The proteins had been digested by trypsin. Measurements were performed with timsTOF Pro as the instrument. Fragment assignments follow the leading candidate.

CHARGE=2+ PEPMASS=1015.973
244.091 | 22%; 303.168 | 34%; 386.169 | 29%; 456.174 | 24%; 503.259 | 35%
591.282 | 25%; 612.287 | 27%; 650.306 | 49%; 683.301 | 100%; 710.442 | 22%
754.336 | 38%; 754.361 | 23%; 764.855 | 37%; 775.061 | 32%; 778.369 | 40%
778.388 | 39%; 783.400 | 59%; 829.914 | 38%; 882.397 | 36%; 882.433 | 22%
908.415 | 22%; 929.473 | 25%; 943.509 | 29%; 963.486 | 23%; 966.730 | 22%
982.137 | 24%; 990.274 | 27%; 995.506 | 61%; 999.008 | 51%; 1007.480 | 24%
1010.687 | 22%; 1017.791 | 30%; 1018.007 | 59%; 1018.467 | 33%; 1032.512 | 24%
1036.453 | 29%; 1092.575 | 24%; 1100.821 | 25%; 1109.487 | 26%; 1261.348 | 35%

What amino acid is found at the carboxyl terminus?
Valine, written V.

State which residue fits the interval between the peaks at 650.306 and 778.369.
It works out to 128.063, which fits glutamine (Q) (residue mass 128.059).

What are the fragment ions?
303.168 (y3), 650.306 (y6), 778.369 (y7), 1036.453 (y9), 456.174 (b3), 683.301 (b5), 754.336 (b6), 882.397 (b7)

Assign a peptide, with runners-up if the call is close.
1. YYENLAQLEEQFEAGQV: very strong, 99%

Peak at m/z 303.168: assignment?
The peak at m/z 303.168 belongs to y3, i.e. the last 3 residues (GQV), charge 1+.

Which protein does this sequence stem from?
Primary amine oxidase, liver isozyme (Q29437), residues 269 to 285 (shared; other genes: 1).

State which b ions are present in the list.
b3, b5, b6 and b7.